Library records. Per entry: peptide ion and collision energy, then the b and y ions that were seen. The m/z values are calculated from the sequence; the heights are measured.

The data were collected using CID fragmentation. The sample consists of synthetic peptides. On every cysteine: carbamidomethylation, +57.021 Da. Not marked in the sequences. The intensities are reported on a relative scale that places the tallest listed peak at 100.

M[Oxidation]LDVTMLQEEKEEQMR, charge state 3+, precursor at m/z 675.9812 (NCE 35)
261.13	7	b2
376.15	7	b3
410.70	2	y6²⁺
434.22	1	y3
475.22	5	b4
539.75	2	y8²⁺
563.26	5	y4
576.27	3	b5
660.32	14	y10²⁺
667.82	25	b11²⁺
692.30	4	y5
725.84	8	y11²⁺
732.34	2	b12²⁺
776.36	40	y12²⁺
796.86	2	b13²⁺
820.40	4	y6
825.89	29	y13²⁺
883.41	100	y14²⁺
926.41	1	b15²⁺
939.95	10	y15²⁺
948.45	1	b8
949.44	1	y7

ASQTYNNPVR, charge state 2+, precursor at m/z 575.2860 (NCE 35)
175.12	8	y1
274.19	5	y2
287.14	6	b3
371.24	89	y3
381.70	2	y6²⁺
388.18	24	b4
485.28	42	y4
496.25	82	y8²⁺
539.77	13	y9²⁺
551.25	23	b5
599.33	91	y5
665.29	13	b6
762.39	100	y6
779.33	23	b7
863.44	94	y7
876.38	2	b8
975.45	12	b9
991.50	6	y8

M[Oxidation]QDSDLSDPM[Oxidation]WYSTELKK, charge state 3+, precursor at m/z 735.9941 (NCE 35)
259.17	2	y4²⁺
275.21	1	y2
276.10	12	b2
353.21	2	y6²⁺
388.29	3	y3
391.13	7	b3
478.16	9	b4
517.33	3	y4
527.78	6	y8²⁺
593.19	12	b5
601.30	5	y9²⁺
618.38	28	y5
649.83	85	y10²⁺
705.41	17	y6
706.27	17	b6
707.34	28	y11²⁺
793.30	5	b7
807.40	30	y13²⁺
864.91	26	y14²⁺
868.48	14	y7
908.33	100	b8
1029.97	7	y17²⁺
1030.43	5	b17²⁺
1054.56	14	y8
1152.42	6	b10
1201.59	2	y9
1298.64	9	y10
1338.50	1	b11
1501.56	1	b12

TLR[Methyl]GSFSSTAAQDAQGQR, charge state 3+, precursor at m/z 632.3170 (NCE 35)
244.63	3	y4²⁺
303.18	10	y2
337.66	2	y6²⁺
360.20	60	y3
385.26	2	b3
401.69	9	y7²⁺
425.72	2	b8²⁺
437.21	19	y8²⁺
442.28	4	b4
472.73	12	y9²⁺
476.25	11	b9²⁺
488.26	29	y4
511.77	43	b10²⁺
523.25	17	y10²⁺
529.31	22	b5
547.29	58	b11²⁺
559.29	31	y5
566.77	5	y11²⁺
610.29	20	y12²⁺
611.31	78	b12²⁺
668.83	52	b13²⁺
674.32	52	y6
676.38	5	b6
704.35	36	b14²⁺
755.85	4	y15²⁺
763.41	6	b7
768.38	100	b15²⁺
796.89	16	b16²⁺
802.38	46	y7
840.91	3	y16²⁺
850.44	5	b8
860.92	71	b17²⁺
873.42	29	y8
897.45	1	y17²⁺
944.45	8	y9
951.49	9	b9
1022.53	17	b10
1093.56	10	b11

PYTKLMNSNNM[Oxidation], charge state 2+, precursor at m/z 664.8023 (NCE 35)
261.12	14	b2
280.10	19	y2
362.17	14	b3
394.14	11	y3
424.72	2	b7²⁺
481.17	29	y4
484.22	1	y8²⁺
490.27	24	b4
525.26	5	b9²⁺
534.74	2	y9²⁺
582.28	22	b10²⁺
595.21	66	y5
603.35	29	b5
616.28	11	y10²⁺
726.25	28	y6
734.39	100	b6
839.34	21	y7
848.43	58	b7
935.47	18	b8
967.43	15	y8
1049.51	24	b9
1068.48	48	y9
1163.55	27	b10
1231.54	5	y10

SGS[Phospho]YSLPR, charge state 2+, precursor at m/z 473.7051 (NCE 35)
145.06	4	b2
175.12	14	y1
272.17	100	y2
312.06	8	b3
318.18	2	y5²⁺
385.26	31	y3
401.68	10	y6²⁺
430.19	8	y7²⁺
562.15	4	b5
635.35	18	y5
675.24	5	b6
772.29	2	b7
802.35	8	y6

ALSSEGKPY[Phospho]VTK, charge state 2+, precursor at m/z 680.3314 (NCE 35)
248.16	8	y2
272.16	4	b3
347.23	4	y3
436.72	6	y7²⁺
488.24	7	b5
501.24	3	y8²⁺
545.26	27	b6
588.27	100	y10²⁺
590.26	4	y4
607.28	8	b11²⁺
644.81	13	y11²⁺
673.35	7	b7
687.31	42	y5
815.41	11	y6
872.43	62	y7
1001.47	6	y8
1013.43	5	b9
1088.50	12	y9
1112.50	26	b10
1175.53	18	y10
1213.55	19	b11

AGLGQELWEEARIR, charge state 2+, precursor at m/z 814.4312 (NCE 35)
242.15	1	b3
288.20	47	y2
299.17	10	b4
427.23	20	b5
444.30	10	y3
480.26	7	y7²⁺
515.34	100	y4
536.80	43	y8²⁺
556.27	14	b6
601.32	17	y9²⁺
644.38	77	y5
665.35	17	y10²⁺
669.36	17	b7
670.83	13	b12²⁺
693.86	37	y11²⁺
727.38	7	b13²⁺
750.40	59	y12²⁺
773.43	33	y6
778.91	14	y13²⁺
855.44	17	b8
959.51	46	y7
984.48	23	b9
1072.59	53	y8
1113.52	20	b10
1184.56	61	b11
1201.63	13	y9
1329.69	3	y10
1340.66	77	b12
1386.71	4	y11
1453.74	57	b13
1499.80	3	y12

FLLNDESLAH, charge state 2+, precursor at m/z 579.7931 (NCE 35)
227.11	3	y2
261.16	35	b2
340.20	4	y3
374.24	8	b3
427.23	12	y4
449.72	21	y8²⁺
488.29	5	b4
506.26	14	y9²⁺
556.27	14	y5
603.31	5	b5
671.30	19	y6
732.36	3	b6
785.34	53	y7
819.39	1	b7
898.43	100	y8
1003.51	1	b9
1011.51	5	y9

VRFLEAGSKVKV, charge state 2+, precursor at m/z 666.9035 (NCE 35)
246.18	11	y2
256.18	3	b2
309.20	1	y6²⁺
345.25	5	y3
403.25	1	b3
465.78	7	y9²⁺
473.34	2	y4
494.78	5	b9²⁺
516.33	4	b4
544.32	59	b10²⁺
560.38	2	y5
608.36	100	b11²⁺
617.40	42	y6
645.37	22	b5
688.44	10	y7
716.41	7	b6
773.43	6	b7
817.48	2	y8
860.46	15	b8
930.56	1	y9
988.56	46	b9
1077.63	4	y10
1087.63	45	b10

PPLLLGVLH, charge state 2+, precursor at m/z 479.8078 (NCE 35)
156.08	46	y1
195.11	2	b2
269.16	17	y2
308.20	10	b3
368.23	2	y3
421.28	15	b4
425.25	21	y4
431.28	84	y8²⁺
534.36	15	b5
538.33	22	y5
591.39	6	b6
651.42	21	y6
690.45	36	b7
764.50	15	y7
803.54	100	b8
861.56	25	y8

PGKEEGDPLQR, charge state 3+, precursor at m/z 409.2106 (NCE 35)
175.12	4	y1
257.16	42	y4²⁺
271.13	2	b5²⁺
283.18	2	b3
299.65	3	b6²⁺
303.18	12	y2
314.67	1	y5²⁺
343.19	1	y6²⁺
357.16	100	b7²⁺
416.26	14	y3
462.23	3	b9²⁺
513.31	69	y4
526.26	3	b10²⁺
536.28	2	y9²⁺
541.26	2	b5
564.79	14	y10²⁺
598.28	3	b6
628.34	1	y5
685.36	2	y6
713.31	10	b7